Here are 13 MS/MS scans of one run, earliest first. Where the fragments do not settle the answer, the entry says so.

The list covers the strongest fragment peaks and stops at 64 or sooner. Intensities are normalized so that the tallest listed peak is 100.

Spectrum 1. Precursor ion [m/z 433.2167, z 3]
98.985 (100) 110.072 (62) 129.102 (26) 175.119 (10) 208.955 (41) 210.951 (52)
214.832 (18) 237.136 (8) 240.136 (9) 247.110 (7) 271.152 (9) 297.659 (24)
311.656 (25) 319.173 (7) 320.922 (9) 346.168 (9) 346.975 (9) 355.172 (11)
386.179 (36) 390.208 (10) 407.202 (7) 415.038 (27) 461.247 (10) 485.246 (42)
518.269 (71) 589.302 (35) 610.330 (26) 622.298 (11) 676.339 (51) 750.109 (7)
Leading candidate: NRN(deam)VHSAGAAGSR
Estimated probability: 85%
Competing matches: N(deam)RNVHSAGAAGSR, 10%
Modified residues: deamidation on N3
Precursor error: -0.0 ppm
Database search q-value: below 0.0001
Residues whose order the peaks leave open: N1-R2, G11-S12
Matched peaks (top candidate): {"175.119": "y1 +R", "319.173": "y3 +GS", "390.208": "y4 +A", "461.247": "y5 +A", "518.269": "y6 +G", "589.302": "y7 +A", "676.339": "y8 +S", "407.202": "y9^2 +H", "271.152": "b2 +NR", "386.179": "b3 +N(deam)", "485.246": "b4 +V", "622.298": "b5 +H", "311.656": "b5^2", "355.172": "b6^2 +S", "346.168": "b6-H2O^2", "237.136": "internal VH", "110.072": "imm(H)"}

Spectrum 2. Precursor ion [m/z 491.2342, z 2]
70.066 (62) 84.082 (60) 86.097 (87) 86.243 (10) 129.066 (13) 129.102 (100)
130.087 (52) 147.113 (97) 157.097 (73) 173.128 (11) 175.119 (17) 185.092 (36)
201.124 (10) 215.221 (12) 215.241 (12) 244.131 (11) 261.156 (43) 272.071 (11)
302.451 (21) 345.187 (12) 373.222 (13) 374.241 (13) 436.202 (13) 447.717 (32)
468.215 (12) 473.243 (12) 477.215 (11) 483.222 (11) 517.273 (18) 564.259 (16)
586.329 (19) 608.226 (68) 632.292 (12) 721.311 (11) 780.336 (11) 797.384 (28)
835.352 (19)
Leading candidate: SPSQADINK with a sodium ion in place of a proton (+21.982 Da) (unlocalised)
Estimated probability: 90%
Competing matches: none found
Matched peaks: {"147.113": "y1 +K", "261.156": "y2 +N", "374.241": "y3 +I", "797.384": "y7", "447.717": "y8^2 +P", "185.092": "b2 +SP", "608.226": "b6", "721.311": "b7 +I", "835.352": "b8 +N", "129.102": "y1-H2O", "130.087": "y1-NH3", "157.097": "a2", "244.131": "a3", "70.066": "imm(P)", "84.082": "imm(K-NH3)", "86.097": "imm(L/I)"}

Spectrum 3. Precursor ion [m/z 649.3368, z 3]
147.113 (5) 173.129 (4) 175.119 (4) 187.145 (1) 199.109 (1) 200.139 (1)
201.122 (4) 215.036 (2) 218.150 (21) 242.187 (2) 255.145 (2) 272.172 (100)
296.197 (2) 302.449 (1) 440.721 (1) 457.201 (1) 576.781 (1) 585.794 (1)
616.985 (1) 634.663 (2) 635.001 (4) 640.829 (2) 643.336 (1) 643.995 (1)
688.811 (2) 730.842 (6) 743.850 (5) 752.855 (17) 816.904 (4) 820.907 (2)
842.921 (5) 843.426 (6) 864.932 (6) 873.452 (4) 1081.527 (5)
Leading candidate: VTIKPAPETEKRPQDAK and a calcium ion in place of two protons (+37.947 Da), position not fixed by the fragments
Estimated probability: 40%
Competing matches: something unlisted, 60%
Matched peaks: {"147.113": "y1 +K", "218.150": "y2 +A", "440.721": "y7^2", "752.855": "y13^2", "816.904": "y14^2 +K", "873.452": "y15^2 +I", "201.122": "b2 +VT", "864.932": "b15^2", "200.139": "y2-H2O", "743.850": "y13-H2O^2", "296.197": "b3-H2O", "173.129": "a2", "643.336": "precursor-H2O^3"}

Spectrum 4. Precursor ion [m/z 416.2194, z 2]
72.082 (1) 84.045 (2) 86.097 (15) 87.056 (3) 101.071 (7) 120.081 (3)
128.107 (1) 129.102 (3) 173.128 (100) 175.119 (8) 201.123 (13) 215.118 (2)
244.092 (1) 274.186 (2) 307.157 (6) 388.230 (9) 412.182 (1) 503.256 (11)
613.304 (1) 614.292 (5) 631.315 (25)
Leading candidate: SIQN(deam)NVR
Estimated probability: 95%
Competing matches: none found
Modified residues: deamidation on N4
Precursor error: -0.5 ppm
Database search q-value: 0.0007
Residues whose order the peaks leave open: S1-I2
Matched peaks: {"175.119": "y1 +R", "274.186": "y2 +V", "388.230": "y3 +N", "503.256": "y4 +N(deam)", "631.315": "y5 +Q", "201.123": "b2 +SI", "614.292": "y5-NH3", "173.128": "a2", "244.092": "internal QN(deam)", "72.082": "imm(V)", "84.045": "imm(Q-NH3)", "86.097": "imm(L/I)", "87.056": "imm(N)", "101.071": "imm(Q)"}

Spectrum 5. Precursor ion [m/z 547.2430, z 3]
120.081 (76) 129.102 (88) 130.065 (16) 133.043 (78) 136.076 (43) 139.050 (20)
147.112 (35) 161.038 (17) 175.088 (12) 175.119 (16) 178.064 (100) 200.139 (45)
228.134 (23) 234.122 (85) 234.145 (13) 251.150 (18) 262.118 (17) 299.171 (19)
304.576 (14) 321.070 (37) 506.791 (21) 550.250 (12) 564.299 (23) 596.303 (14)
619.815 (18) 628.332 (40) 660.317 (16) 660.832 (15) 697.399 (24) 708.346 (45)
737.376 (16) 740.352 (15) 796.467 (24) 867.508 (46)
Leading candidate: C(cam)C(cam)QDGVTRLPM(ox)MR
Estimated probability: 20%
Competing matches: C(cam)C(cam)QDGVTRLPMM(ox)R, 20%; something unlisted, 60%
Matched peaks (top candidate): {"175.119": "y1 +R", "550.250": "y4 +PM(ox)M", "596.303": "y10^2", "740.352": "y12^2 +C(cam)Q", "321.070": "b2 +C(cam)C(cam)", "708.346": "y12-CH4SO^2", "133.043": "a1"}

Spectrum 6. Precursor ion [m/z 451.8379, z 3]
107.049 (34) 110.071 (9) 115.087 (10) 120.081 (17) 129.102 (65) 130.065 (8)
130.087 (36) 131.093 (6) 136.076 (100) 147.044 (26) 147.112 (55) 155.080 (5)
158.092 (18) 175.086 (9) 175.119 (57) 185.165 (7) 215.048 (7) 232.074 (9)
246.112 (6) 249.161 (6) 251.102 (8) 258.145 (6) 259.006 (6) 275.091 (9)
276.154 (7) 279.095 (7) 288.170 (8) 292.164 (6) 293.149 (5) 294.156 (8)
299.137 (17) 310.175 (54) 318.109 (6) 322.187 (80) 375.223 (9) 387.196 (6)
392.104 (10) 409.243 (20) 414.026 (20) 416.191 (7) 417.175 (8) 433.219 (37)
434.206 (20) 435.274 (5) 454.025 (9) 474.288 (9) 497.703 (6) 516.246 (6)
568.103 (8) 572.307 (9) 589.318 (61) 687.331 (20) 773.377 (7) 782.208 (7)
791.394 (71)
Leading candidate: AC(cam)EPGVDYVYK + an iron(III) ion in place of three protons (+52.911 Da) (site open)
Estimated probability: 90%
Competing matches: none found
Matched peaks: {"147.112": "y1 +K", "310.175": "y2 +Y", "409.243": "y3 +V", "572.307": "y4 +Y", "687.331": "y5 +D", "232.074": "b2 +AC(cam)", "414.026": "b3 +E(fe)", "568.103": "b5 +PG", "129.102": "y1-H2O", "130.087": "y1-NH3", "292.164": "y2-H2O", "293.149": "y2-NH3", "136.076": "imm(Y)"}

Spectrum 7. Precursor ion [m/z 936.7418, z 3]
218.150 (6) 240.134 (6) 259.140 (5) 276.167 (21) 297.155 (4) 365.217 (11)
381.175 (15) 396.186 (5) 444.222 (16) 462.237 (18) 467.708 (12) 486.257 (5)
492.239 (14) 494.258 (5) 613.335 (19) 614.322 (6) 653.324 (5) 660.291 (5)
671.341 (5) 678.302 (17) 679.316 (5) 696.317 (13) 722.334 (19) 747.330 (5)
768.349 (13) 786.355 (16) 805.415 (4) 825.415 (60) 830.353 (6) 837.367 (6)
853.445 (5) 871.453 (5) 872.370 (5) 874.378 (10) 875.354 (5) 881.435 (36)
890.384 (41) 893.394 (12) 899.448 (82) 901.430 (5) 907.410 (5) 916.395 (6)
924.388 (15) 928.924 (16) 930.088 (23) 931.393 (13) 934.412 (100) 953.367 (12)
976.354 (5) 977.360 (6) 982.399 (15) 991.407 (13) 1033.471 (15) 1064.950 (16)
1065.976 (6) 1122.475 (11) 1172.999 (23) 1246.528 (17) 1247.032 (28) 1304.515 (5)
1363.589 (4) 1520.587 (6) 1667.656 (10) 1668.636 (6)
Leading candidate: EGVQKEDIPPADLSDQVPDTESETR plus an iron(III) ion in place of three protons (+52.911 Da), site not determined
Estimated probability: 40%
Competing matches: something unlisted, 60%
Matched peaks: {"276.167": "y2 +TR", "492.239": "y4 +SE", "722.334": "y6 +TE", "837.367": "y7 +D", "934.412": "y8 +P", "467.708": "y8^2", "1033.471": "y9 +V", "1363.589": "y12 +SDQ", "671.341": "b6", "786.355": "b7 +D", "899.448": "b8 +I", "259.140": "y2-NH3", "916.395": "y8-H2O", "396.186": "b4-H2O", "653.324": "b6-H2O", "768.349": "b7-H2O", "881.435": "b8-H2O", "871.453": "a8", "486.257": "internal KEDI"}

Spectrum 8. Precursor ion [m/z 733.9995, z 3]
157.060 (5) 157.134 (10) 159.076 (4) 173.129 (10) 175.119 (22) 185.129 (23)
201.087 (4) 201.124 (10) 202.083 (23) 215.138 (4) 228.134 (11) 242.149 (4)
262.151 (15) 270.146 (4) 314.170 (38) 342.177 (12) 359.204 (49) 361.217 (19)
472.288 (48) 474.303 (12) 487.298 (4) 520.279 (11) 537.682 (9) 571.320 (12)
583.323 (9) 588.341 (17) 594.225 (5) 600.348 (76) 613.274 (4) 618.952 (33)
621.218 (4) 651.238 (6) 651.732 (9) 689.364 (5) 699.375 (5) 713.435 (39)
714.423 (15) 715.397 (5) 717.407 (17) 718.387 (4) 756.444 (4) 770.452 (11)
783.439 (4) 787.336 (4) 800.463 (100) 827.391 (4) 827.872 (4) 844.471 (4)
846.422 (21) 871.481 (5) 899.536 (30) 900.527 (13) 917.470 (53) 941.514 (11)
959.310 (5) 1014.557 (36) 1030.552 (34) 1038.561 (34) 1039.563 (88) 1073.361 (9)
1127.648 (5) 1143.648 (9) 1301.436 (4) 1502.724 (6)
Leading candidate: DAPDHQELNLDVSLQLPSR and an iron(III) ion in place of three protons (+52.911 Da), position not fixed by the fragments
Estimated probability: 90%
Competing matches: none found
Matched peaks: {"175.119": "y1 +R", "262.151": "y2 +S", "359.204": "y3 +P", "472.288": "y4 +L", "600.348": "y5 +Q", "713.435": "y6 +L", "800.463": "y7 +S", "899.536": "y8 +V", "1014.557": "y9 +D", "1127.648": "y10 +L", "959.310": "b8", "1073.361": "b9 +N", "651.238": "b11^2 +LD", "342.177": "y3-NH3", "228.134": "y4-NH3^2", "583.323": "y5-NH3", "783.439": "y7-NH3", "173.129": "internal SL-CO", "201.124": "internal SL", "242.149": "internal LQ"}

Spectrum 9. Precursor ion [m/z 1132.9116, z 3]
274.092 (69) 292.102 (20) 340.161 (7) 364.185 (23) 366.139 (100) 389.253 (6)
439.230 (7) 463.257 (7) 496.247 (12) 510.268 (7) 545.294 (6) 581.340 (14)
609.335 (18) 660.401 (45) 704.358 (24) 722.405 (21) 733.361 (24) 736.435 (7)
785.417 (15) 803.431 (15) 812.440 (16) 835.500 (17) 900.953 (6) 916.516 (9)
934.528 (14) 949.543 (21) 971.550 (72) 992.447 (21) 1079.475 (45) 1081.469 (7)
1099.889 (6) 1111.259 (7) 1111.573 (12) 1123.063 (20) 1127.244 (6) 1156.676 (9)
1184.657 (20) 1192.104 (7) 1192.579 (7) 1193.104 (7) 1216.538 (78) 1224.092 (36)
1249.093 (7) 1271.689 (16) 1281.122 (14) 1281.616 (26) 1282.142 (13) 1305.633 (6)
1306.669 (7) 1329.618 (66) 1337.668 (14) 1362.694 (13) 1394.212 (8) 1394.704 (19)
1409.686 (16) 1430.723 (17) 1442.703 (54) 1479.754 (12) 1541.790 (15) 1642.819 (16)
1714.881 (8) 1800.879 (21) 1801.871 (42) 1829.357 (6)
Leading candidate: VPNQGIIINPM(ox)LSDETNIC(cam)NGKPVDGLTTLR via the M+1 peak
Estimated probability: 75%
Competing matches: VPNQGIIINPM(ox)LSDETNIC(cam)N(deam)GKPVDGLTTLR, 10%; something unlisted, 15%
Matched peaks (top candidate): {"389.253": "y3 +TLR", "660.401": "y6 +GLT", "971.550": "y9 +PVD", "1156.676": "y11 +GK", "1430.723": "y13 +C(cam)N", "1224.092": "y22^2", "1281.122": "y23^2 +N", "1337.668": "y24^2 +I", "1394.212": "y25^2 +I", "439.230": "b4", "496.247": "b5 +G", "609.335": "b6 +I", "835.500": "b8 +II", "949.543": "b9 +N", "1192.104": "y22-CH4SO^2", "581.340": "a6", "340.161": "internal PNQ", "510.268": "internal PNQGI", "1281.616": "y23^2 isotope", "1394.704": "y25^2 isotope"}

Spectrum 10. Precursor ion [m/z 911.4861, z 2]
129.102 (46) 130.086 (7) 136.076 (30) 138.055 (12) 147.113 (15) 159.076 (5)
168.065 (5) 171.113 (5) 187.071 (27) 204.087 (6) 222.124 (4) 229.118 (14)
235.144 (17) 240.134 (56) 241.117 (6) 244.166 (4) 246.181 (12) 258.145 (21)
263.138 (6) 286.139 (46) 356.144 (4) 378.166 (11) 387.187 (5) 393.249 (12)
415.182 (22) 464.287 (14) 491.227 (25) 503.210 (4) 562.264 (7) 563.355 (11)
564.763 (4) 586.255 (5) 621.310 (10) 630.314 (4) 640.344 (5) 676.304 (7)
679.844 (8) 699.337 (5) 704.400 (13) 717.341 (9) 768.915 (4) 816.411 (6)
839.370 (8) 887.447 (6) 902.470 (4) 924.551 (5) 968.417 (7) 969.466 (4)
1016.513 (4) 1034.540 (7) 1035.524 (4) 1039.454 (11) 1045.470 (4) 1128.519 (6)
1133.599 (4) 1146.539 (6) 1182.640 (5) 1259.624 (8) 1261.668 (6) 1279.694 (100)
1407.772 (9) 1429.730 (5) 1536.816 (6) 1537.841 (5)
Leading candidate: DAVEKPQ(deam)EFTIVAFVK
Estimated probability: 98%
Competing matches: none found
Modified residues: deamidation on Q7
Precursor error: +0.9 ppm
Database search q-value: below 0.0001
Residues whose order the peaks leave open: D1-A2, Q7-E8
Matched peaks: {"147.113": "y1 +K", "246.181": "y2 +V", "393.249": "y3 +F", "464.287": "y4 +A", "563.355": "y5 +V", "924.551": "y8 +FTI", "1182.640": "y10 +Q(deam)E", "1279.694": "y11 +P", "640.344": "y11^2", "1407.772": "y12 +K", "704.400": "y12^2", "1536.816": "y13 +E", "768.915": "y13^2", "187.071": "b2 +DA", "286.139": "b3 +V", "415.182": "b4 +E", "1045.470": "b9", "1146.539": "b10 +T", "1259.624": "b11 +I", "630.314": "b11^2", "679.844": "b12^2 +V", "1429.730": "b13 +A", "129.102": "y1-H2O", "130.086": "y1-NH3", "1261.668": "y11-H2O", "1128.519": "b10-H2O", "564.763": "b10-H2O^2", "621.310": "b11-H2O^2", "159.076": "a2", "258.145": "a3", "387.187": "a4", "902.470": "precursor-H2O^2", "171.113": "internal AV", "229.118": "internal VE", "356.144": "internal PQ(deam)E", "378.166": "internal EFT", "503.210": "internal PQ(deam)EF", "717.341": "internal PQ(deam)EFTI"}

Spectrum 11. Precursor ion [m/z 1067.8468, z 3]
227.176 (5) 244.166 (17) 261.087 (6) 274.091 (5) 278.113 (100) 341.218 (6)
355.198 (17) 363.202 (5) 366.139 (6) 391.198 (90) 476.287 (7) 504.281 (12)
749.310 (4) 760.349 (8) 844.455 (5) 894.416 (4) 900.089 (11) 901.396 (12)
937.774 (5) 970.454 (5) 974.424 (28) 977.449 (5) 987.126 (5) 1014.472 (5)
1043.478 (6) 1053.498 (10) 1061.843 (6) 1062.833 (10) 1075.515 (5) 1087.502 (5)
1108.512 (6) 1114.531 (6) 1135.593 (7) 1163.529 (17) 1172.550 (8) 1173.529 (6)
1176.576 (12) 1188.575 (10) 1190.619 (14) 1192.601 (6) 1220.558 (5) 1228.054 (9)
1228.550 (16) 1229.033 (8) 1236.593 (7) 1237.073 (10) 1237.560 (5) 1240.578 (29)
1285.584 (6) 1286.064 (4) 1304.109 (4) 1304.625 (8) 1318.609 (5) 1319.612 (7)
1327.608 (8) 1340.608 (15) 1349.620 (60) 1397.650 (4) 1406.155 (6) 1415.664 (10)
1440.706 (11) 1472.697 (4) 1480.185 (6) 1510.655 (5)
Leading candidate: YNILPEKEEFPFALGVQTLPQTC(cam)DEPK plus a potassium ion in place of a proton (+37.956 Da), site not determined
Estimated probability: 40%
Competing matches: something unlisted, 60%
Matched peaks: {"244.166": "y2 +PK", "749.310": "y6", "974.424": "y8 +PQ", "1087.502": "y9 +L", "1188.575": "y10 +T", "1415.664": "y12 +VQ", "1472.697": "y13 +G", "1172.550": "y20^2", "1236.593": "y21^2 +K", "1349.620": "y23^2 +PE", "1406.155": "y24^2 +L", "937.774": "y24^3", "278.113": "b2 +YN", "391.198": "b3 +I", "504.281": "b4 +L", "355.198": "y3-H2O", "1397.650": "y12-H2O", "1163.529": "y20-H2O^2", "1228.054": "y21-NH3^2", "1340.608": "y23-H2O^2", "261.087": "b2-NH3", "363.202": "a3", "476.287": "a4", "1061.843": "precursor-H2O^3", "227.176": "internal IL", "341.218": "internal NIL", "1228.550": "y21-NH3^2 isotope"}

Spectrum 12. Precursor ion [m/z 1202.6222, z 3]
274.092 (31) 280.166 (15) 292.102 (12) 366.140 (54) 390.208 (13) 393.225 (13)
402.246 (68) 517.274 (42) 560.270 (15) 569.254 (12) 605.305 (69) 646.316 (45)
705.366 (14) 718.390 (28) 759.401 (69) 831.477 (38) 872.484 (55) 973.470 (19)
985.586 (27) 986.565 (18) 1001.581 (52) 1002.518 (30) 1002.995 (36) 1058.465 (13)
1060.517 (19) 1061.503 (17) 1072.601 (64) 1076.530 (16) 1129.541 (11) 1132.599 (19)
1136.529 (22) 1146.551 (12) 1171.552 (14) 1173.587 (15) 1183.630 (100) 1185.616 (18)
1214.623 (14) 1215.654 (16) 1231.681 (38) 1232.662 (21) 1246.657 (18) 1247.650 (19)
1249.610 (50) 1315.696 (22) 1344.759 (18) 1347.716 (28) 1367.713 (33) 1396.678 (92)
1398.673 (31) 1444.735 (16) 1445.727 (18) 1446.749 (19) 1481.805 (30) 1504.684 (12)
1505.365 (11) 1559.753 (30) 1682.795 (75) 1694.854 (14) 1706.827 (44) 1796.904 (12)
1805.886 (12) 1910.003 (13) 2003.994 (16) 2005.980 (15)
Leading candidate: LEVANM(ox)Q(deam)AELVAKPSVSVEFVTNMGIIIPDFAR
Estimated probability: 35%
Competing matches: LEVAN(deam)M(ox)QAELVAKPSVSVEFVTNMGIIIPDFAR, 25%; LEVANM(ox)QAELVAKPSVSVEFVTNMGIIIPDFAR via the M+1 peak, 5%; something unlisted, 35%
Matched peaks (top candidate): {"393.225": "y3 +FAR", "605.305": "y5 +PD", "718.390": "y6 +I", "831.477": "y7 +I", "1001.581": "y9 +GI", "1132.599": "y10 +M", "1246.657": "y11 +N", "1347.716": "y12 +T", "1446.749": "y13 +V", "1444.735": "b27^2", "1247.650": "y11 isotope"}

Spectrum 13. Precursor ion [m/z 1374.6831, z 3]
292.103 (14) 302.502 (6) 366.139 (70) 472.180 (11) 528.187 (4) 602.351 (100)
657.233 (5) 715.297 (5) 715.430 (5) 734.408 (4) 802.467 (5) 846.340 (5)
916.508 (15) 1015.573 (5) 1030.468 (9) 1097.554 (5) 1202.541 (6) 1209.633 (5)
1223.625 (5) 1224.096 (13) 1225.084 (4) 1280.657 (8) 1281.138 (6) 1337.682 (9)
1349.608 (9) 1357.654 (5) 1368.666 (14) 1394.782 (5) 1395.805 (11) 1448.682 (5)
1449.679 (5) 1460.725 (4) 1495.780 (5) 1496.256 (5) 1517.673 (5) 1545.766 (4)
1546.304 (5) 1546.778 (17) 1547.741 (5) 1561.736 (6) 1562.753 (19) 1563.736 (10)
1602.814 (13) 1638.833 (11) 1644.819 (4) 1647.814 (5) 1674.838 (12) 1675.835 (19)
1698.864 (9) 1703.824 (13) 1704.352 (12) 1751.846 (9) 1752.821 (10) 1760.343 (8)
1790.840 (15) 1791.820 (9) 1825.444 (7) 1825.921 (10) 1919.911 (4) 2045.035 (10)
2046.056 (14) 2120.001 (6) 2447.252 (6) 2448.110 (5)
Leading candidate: NNNEKDMALTAFVLISLQ(deam)EAKDIC(cam)EEQ(deam)VNSLPGSITK
Estimated probability: 70%
Competing matches: NNNEKDMALTAFVLISLQEAKDIC(cam)EEQ(deam)VNSLPGSITK via the M+1 peak, 5%; something unlisted, 25%
Matched peaks (top candidate): {"602.351": "y6", "715.430": "y7 +L", "802.467": "y8 +S", "916.508": "y9 +N", "1015.573": "y10 +V", "1562.753": "y14", "1675.835": "y15 +I", "1790.840": "y16 +D", "1281.138": "y23^2", "1337.682": "y24^2 +L", "1460.725": "y26^2 +FV", "1496.256": "y27^2 +A", "1546.778": "y28^2 +T", "1638.833": "y30^2 +AL", "1704.352": "y31^2 +M", "1825.921": "y33^2 +KD", "472.180": "b4", "715.297": "b6 +KD", "846.340": "b7 +M", "1030.468": "b9 +AL", "1202.541": "b11 +TA", "1349.608": "b12 +F", "1448.682": "b13 +V", "1674.838": "b15 +LI", "2447.252": "b22", "1224.096": "b22^2", "1280.657": "b23^2 +I", "1751.846": "b31-H2O^2", "1368.666": "precursor-H2O^3", "1449.679": "b13 isotope"}

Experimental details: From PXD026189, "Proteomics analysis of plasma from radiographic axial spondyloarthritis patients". Organism: Homo sapiens. Sample details: material: depleted plasma; treatment: adalimumab; clinical group: axial spondyloarthritis, responder. Protease for the digest: trypsin. The instrument was Q Exactive HF.